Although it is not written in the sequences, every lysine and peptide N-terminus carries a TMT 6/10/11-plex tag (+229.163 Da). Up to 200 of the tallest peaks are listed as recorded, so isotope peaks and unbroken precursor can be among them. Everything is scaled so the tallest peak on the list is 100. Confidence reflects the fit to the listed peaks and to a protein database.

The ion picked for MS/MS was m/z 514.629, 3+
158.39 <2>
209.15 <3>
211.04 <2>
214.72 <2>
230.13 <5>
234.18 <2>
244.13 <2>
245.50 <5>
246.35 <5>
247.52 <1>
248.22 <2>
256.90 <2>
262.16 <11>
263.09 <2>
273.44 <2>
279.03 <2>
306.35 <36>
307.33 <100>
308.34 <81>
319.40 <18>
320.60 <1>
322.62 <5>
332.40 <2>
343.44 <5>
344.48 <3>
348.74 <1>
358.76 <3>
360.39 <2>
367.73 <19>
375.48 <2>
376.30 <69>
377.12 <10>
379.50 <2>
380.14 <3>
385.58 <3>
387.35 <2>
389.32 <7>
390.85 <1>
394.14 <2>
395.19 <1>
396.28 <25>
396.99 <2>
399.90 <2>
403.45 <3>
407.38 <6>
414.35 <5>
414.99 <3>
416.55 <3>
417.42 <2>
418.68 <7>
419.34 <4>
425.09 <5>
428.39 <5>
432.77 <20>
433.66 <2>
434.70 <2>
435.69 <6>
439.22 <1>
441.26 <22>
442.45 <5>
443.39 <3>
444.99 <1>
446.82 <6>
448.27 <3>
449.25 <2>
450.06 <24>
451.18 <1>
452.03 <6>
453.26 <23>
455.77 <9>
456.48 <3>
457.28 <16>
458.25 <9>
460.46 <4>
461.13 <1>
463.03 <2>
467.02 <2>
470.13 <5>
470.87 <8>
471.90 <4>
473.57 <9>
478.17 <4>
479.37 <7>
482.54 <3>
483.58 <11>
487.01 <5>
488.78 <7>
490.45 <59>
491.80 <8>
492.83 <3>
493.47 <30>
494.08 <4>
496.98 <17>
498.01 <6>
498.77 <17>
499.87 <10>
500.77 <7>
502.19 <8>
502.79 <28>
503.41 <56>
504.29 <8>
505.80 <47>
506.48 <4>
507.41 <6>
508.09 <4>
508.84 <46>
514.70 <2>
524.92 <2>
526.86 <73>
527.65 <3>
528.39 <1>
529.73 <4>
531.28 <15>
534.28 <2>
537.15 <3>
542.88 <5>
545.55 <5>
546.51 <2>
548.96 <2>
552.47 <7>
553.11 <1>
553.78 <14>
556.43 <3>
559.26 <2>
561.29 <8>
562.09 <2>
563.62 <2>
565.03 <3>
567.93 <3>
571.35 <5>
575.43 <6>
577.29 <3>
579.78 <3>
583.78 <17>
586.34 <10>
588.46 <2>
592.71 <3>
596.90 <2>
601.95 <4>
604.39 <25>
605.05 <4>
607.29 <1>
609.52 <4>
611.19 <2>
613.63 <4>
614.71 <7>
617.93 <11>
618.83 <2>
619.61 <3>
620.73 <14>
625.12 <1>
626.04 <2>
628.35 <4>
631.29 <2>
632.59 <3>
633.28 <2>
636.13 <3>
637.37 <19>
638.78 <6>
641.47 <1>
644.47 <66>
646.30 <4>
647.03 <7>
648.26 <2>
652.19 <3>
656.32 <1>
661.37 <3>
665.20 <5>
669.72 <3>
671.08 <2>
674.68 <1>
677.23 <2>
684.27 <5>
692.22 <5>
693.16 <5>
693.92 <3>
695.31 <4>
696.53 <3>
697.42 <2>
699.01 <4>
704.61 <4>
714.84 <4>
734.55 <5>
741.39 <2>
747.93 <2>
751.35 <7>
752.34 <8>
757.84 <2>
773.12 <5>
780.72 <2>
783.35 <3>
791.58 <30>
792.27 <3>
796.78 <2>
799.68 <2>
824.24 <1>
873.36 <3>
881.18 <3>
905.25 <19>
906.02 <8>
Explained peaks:
  376.30 y1 +K
  490.45 y2 +N
  637.37 y3 +F
  319.40 y3^2+
  450.06 y5^2+ +FN
  531.28 b3 +SDV
  644.47 b4 +L
  791.58 b5 +F
  396.28 b5^2+
  453.26 b6^2+ +N
  526.86 b7^2+ +F
  583.78 b8^2+ +N
  503.41 a3
  508.84 precursor-H2O^3+
  377.12 y1 isotope
Sequences that fit: {"SDVLFNFNK": 0.99}
Chemical formula: C66[13C]8H114N14[15N]2O19
Monoisotopic mass: 1540.8655 Da
Share of listed intensity explained: 32%
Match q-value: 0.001
Residues the ladder does not order: S1-V3

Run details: Proteolytic enzyme: trypsin. The mass spectrometer used was Orbitrap Fusion Lumos, with CID as the fragmentation method. The fragment scans are low resolution (about ±0.5 m/z).